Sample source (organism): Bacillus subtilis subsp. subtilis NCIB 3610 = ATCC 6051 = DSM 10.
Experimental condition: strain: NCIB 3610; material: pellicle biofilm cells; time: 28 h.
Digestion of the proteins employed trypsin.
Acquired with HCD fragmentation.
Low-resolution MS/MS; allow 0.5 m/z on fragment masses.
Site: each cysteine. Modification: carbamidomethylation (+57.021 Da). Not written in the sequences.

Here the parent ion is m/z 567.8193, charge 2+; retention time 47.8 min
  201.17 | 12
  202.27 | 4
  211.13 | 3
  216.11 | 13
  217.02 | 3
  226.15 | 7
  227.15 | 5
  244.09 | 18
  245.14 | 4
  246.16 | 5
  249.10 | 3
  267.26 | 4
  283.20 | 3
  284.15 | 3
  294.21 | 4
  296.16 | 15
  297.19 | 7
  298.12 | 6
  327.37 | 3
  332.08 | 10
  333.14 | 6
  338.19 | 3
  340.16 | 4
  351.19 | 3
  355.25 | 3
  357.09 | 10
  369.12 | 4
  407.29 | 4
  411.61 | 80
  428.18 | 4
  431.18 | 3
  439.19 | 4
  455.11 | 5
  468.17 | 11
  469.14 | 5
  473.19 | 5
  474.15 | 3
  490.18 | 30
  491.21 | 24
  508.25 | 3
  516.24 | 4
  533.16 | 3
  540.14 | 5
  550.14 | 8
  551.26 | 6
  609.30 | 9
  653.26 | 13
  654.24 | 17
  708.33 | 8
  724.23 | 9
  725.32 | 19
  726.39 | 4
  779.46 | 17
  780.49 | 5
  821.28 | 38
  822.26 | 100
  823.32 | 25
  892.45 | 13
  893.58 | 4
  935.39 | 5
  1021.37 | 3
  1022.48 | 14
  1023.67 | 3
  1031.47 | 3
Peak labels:
y2	246.16
y4	490.18
y5	653.26
y6	724.23
y7	821.28
y7(2+)	411.61
y8(2+)	468.17
y9	1021.37
b2	201.17
y4-17	473.19
b3-18	296.16
Peptide: ISLPAYPFAR - very high, 99%
PTMs: none
Monoisotopic mass: 1133.6233 Da
Precursor error: +0.6 ppm
Intensity explained: 33%
Bond coverage: 7 of 9
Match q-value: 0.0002
Source protein: Polyketide synthase PksL (pksL, Q05470)
Position in protein: 2521-2530
Taxon: Bacillus subtilis
Residues the ladder does not order: P7-F8, A9-R10